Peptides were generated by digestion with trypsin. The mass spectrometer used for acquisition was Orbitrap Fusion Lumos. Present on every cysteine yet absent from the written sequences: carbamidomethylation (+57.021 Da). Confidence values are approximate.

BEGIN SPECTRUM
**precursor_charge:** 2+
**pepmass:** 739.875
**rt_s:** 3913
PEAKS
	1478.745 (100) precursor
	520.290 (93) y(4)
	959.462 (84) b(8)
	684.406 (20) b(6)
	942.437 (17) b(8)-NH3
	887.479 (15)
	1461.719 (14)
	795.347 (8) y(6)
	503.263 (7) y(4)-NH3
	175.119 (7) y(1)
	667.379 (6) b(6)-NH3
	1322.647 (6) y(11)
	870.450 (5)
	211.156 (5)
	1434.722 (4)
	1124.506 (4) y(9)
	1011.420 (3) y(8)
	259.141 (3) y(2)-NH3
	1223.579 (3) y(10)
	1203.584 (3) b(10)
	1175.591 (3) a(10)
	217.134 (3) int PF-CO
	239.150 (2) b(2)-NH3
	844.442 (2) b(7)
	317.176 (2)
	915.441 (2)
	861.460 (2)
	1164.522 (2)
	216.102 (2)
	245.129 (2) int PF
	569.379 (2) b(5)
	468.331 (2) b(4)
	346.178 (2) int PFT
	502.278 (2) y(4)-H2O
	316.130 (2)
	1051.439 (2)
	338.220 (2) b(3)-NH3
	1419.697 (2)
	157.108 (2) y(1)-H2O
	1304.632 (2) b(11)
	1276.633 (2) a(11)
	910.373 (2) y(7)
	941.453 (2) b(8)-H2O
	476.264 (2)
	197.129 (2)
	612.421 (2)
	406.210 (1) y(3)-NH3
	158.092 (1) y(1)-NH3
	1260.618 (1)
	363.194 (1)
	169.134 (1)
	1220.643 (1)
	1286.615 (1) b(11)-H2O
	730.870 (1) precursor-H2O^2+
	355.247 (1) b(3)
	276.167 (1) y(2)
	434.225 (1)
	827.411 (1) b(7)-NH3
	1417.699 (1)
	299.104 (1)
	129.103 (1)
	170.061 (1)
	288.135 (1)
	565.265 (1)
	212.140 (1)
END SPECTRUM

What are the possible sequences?
RVVLTDCDPFTR (prob. 0.99)